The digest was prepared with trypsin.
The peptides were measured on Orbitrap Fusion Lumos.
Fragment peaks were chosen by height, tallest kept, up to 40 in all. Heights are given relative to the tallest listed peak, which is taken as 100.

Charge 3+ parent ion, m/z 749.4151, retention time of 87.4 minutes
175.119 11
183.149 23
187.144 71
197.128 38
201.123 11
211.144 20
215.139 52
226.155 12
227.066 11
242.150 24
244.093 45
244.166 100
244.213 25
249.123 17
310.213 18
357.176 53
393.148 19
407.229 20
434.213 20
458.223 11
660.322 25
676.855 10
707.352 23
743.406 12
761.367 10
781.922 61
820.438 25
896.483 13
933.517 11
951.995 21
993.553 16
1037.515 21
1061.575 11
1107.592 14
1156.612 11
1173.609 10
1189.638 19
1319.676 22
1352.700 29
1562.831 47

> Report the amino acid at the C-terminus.
It is lysine (K).

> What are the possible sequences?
{"ITIQDLPIYQQLLHYYPK": "high"}

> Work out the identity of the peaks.
244.17 -> y2; 407.23 -> y3; 707.35 -> y5; 820.44 -> y6; 933.52 -> y7; 1061.58 -> y8; 1189.64 -> y9; 1352.70 -> y10; 676.86 -> y10++; 1562.83 -> y12; 781.92 -> y12++; 215.14 -> b2; 226.16 -> y2-H2O; 197.13 -> b2-H2O; 310.21 -> b3-H2O; 187.14 -> a2; 743.41 -> parent-H2O+++; 183.15 -> internal LP-CO; 211.14 -> internal LP; 242.15 -> internal IQ; 244.09 -> internal QD; 357.18 -> internal IQD; 458.22 -> internal TIQD

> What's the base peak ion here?
Ion y2 is the peak at m/z 244.166: the last 2 residues (PK), charge 1+.

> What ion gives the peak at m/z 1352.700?
m/z 1352.700: y10, the last 10 residues (YQQLLHYYPK), charge 1+.

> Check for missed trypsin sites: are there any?
Count: 0.